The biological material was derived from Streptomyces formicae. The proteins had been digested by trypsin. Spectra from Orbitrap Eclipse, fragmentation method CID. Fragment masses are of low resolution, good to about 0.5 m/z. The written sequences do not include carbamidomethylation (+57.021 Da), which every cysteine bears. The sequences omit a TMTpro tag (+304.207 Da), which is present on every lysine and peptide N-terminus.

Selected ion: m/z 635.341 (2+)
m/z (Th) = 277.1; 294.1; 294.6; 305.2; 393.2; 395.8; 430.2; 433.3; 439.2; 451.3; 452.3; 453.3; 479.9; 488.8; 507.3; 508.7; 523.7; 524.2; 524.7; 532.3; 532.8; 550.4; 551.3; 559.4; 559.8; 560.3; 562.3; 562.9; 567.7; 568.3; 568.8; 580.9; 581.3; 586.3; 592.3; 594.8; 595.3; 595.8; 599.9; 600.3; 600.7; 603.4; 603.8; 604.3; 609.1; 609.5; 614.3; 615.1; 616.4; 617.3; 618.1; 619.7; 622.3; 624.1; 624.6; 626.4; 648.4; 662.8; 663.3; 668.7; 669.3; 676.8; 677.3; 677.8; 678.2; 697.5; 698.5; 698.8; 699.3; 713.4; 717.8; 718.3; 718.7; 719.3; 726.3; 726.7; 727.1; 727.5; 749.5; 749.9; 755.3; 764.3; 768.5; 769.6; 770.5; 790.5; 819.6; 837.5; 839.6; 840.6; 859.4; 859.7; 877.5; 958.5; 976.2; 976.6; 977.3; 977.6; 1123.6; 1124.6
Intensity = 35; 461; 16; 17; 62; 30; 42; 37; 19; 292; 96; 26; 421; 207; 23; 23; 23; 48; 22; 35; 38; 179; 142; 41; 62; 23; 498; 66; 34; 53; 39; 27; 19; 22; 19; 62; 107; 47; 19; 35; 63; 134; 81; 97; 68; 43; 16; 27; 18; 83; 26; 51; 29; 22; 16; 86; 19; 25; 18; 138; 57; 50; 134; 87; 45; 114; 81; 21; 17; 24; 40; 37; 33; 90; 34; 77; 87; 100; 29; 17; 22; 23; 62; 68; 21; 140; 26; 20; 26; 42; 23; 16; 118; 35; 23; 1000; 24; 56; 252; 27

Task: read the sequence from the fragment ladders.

The 2+ precursor at m/z 635.341 corresponds to a neutral mass of 1268.667 Da.

The y-ion series, read from the C-terminus, with a start of 19.018 (water plus a proton):
y2 294.1: +275.1 = a gap consistent with C(+57.02) + D, or F + Q, or M(+15.99) + Q
y3 393.2: +99.1 = V
y ion 622.3: +229.1 = a gap consistent with D + N, or Q + T
Difference between MH+ and the last y ion: 647.4 = residues not identified by this step

b ions: N-terminus first, starting mass one proton (1.007):
b1 433.3: +432.3 = Q with the terminal +304.21
b3 648.4: +215.1 = a gap consistent with N + T, or Q + S
b4 719.3: +70.9 = A
b5 790.5: +71.2 = A
b6 877.5: +87.0 = S
b7 976.6: +99.1 = V
b8 1123.6: +147.0 = F
Last b ion to MH+ minus water: 128.1 = Q

What the steps support is Q<gap 215.1>AASVFQ; they leave the rest open.

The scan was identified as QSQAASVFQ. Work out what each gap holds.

SQ accounts for the 215.1 gap (calc. 215.091).
Total: 1268.669 Da calculated, 1268.667 Da from the precursor.

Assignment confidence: 99%
Annotation:
294.1,y2
393.2,y3
622.3,y6
433.3,b1
648.4,b3
719.3,b4
790.5,b5
877.5,b6
976.6,b7
1123.6,b8
277.1,y2-NH3
859.4,b6-H2O
958.5,b7-H2O
626.4,p-H2O(2+)
1124.6,b8 iso1